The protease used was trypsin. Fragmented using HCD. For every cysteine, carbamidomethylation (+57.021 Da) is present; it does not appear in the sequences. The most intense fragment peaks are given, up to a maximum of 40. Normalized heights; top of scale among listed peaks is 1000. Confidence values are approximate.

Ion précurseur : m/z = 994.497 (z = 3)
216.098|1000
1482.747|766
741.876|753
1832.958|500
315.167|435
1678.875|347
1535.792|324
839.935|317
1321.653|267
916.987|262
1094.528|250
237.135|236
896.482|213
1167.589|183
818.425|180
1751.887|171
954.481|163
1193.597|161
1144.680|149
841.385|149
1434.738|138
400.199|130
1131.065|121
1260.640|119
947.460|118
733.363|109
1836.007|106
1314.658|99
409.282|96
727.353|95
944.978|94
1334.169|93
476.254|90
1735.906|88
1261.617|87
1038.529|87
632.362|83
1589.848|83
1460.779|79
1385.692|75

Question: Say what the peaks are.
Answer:
* 476.254 = y4
* 632.362 = y5
* 818.425 = y7
* 947.460 = y8
* 1094.528 = y9
* 1193.597 = y10
* 1321.653 = y11
* 1434.738 = y12
* 1535.792 = y13
* 1735.906 = y15
* 1832.958 = y16
* 916.987 = y16^2
* 1131.065 = y20^2
* 1260.640 = y23^2
* 1334.169 = y24^2
* 216.098 = b2
* 315.167 = b3

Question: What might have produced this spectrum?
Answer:
#1 SQVFSTAADNQPTVTIQVFEGERPMTK (confidence 99%)

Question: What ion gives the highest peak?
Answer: That peak, m/z 216.098, is b2: the first 2 residues (SQ), charge 1+.